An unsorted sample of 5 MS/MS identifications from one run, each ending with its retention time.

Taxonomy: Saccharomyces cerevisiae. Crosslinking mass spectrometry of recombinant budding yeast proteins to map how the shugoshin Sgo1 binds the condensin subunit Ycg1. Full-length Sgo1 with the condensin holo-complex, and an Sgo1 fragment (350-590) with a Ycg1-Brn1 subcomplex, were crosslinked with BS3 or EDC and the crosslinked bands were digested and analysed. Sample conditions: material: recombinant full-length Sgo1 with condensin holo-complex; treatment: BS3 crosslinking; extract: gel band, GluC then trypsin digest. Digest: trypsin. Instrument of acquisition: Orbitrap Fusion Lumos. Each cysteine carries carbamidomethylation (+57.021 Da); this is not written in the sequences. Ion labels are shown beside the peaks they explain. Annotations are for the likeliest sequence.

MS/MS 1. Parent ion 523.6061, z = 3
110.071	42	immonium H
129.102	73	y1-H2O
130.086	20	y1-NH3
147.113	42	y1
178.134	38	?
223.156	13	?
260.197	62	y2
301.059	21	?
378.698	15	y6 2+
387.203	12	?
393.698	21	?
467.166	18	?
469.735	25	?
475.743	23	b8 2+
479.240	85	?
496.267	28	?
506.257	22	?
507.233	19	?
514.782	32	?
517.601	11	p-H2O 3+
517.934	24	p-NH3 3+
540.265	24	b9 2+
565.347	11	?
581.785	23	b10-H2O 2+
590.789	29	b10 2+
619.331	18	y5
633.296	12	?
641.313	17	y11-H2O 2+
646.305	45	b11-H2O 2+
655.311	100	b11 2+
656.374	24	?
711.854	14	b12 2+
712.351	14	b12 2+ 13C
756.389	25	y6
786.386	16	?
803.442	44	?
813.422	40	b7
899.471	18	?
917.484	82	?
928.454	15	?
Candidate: LRGQQTEHETEIK
Conf.: 99%
RT: 34.8 min

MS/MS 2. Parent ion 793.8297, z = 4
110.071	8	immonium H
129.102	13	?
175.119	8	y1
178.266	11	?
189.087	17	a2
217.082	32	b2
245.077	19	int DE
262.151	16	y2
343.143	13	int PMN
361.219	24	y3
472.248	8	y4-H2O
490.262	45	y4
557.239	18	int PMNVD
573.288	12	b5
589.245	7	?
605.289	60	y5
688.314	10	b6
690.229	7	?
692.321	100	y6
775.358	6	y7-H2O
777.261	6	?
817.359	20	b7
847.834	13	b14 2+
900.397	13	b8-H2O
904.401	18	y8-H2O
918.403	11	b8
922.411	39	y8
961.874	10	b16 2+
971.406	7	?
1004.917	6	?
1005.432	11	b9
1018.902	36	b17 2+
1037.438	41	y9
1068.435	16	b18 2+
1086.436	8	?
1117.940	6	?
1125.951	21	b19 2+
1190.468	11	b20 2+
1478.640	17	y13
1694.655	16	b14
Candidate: SEIKDDETSCDNYHPMNVDETSDEVSR
Conf.: 99%
RT: 60.0 min

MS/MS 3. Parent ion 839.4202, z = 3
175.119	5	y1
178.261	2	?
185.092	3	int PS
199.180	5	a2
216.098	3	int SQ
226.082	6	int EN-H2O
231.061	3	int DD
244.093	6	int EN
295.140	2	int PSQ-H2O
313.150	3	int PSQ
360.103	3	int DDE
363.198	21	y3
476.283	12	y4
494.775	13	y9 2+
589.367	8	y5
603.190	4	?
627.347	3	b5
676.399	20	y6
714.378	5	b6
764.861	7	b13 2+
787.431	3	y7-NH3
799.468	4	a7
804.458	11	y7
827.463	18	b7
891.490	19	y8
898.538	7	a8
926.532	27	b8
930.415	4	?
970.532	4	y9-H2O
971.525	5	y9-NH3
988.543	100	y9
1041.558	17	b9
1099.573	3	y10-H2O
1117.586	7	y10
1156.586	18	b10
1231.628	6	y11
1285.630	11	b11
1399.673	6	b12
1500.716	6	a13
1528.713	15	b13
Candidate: LIERDSLVDDENEPSQSLISTR
Conf.: 99%
RT: 77.8 min

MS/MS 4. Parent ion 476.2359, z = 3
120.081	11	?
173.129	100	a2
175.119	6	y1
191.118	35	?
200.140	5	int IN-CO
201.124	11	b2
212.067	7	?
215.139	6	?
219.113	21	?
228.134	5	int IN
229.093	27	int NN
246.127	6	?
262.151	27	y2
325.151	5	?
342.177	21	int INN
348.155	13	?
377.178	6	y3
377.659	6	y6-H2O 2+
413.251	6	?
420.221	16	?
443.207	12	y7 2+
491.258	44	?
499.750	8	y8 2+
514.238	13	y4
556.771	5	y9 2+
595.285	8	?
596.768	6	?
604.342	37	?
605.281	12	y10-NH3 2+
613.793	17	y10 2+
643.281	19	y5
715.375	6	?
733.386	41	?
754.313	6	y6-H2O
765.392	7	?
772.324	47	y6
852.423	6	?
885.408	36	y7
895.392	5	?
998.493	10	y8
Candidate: SINNLIQ(deam)EHDSR
Conf.: 99%
RT: 58.0 min

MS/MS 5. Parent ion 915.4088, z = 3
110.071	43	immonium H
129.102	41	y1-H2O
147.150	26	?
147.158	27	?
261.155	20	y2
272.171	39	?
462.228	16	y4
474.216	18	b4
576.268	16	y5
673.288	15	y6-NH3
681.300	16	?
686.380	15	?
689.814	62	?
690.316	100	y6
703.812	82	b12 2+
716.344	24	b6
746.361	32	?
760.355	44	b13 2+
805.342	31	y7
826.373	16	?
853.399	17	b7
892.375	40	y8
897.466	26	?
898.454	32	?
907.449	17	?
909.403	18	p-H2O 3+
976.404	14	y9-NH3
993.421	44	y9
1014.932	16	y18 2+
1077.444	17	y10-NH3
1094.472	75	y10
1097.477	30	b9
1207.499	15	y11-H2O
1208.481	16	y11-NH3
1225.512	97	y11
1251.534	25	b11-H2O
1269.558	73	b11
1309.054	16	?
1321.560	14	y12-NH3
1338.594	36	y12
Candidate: KTEDEIHEDTAHLMTTSN(deam)NNSNNK
Conf.: 98%
RT: 51.2 min